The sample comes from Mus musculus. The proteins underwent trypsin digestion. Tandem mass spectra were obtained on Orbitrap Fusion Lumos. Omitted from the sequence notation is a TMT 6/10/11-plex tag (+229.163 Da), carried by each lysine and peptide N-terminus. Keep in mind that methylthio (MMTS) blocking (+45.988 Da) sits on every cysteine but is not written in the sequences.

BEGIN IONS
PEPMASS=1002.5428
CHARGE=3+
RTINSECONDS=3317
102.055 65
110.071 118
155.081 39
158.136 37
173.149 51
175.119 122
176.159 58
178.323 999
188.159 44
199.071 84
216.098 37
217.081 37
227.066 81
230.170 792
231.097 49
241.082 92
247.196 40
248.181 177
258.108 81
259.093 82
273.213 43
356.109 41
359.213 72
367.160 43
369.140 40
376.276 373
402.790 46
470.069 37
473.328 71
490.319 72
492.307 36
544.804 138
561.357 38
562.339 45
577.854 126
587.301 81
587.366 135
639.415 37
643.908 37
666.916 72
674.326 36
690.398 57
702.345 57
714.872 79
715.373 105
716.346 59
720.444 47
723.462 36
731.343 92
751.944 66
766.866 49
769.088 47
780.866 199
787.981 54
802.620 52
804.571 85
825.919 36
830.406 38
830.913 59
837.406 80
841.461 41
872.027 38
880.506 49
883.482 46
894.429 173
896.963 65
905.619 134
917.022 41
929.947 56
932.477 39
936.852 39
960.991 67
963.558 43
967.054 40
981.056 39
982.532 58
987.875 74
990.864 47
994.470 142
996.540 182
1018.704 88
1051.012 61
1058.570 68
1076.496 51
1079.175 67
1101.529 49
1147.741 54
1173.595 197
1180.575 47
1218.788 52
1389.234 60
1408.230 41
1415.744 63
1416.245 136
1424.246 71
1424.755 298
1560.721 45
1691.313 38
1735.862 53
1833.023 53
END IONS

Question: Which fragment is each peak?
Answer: cleaved tag = 230.17, y1+ = 376.28, b11++ = 780.87, b8+ = 1173.60, precursor-H2O+++ = 996.54, b13++ = 894.43, b15++ = 994.47, y4+ = 905.62, y5+ = 1018.70, y3+ = 804.57, b8++ = 587.30, b12++ = 837.41, b1+ = 359.21, y8++ = 666.92, b7+ = 1058.57, imm. E = 102.06, b16++ = 1051.01, b10++ = 716.35, b14++ = 929.95, y10++ = 787.98, y6+ = 1147.74, y12+ = 1833.02, y7+ = 1218.79, b17++ = 1101.53, y3++ = 402.79, b11+ = 1560.72, y12++ = 917.02, b5-NH3+ = 841.46, y9++ = 723.46

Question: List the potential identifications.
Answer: ELTERAEDEEEINAELTAKK, 99%

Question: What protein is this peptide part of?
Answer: Myosin-4 (Myh4, Q5SX39), residues 925 to 944.

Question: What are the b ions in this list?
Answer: b1, b7, b8, b10, b11, b12, b13, b14, b15, b16 and b17.

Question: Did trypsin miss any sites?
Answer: Missed cleavage count: 2; located after R5 and K19.

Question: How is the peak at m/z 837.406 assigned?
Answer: The peak at m/z 837.406 is b12++: the first 12 residues (ELTERAEDEEEI), charge 2+.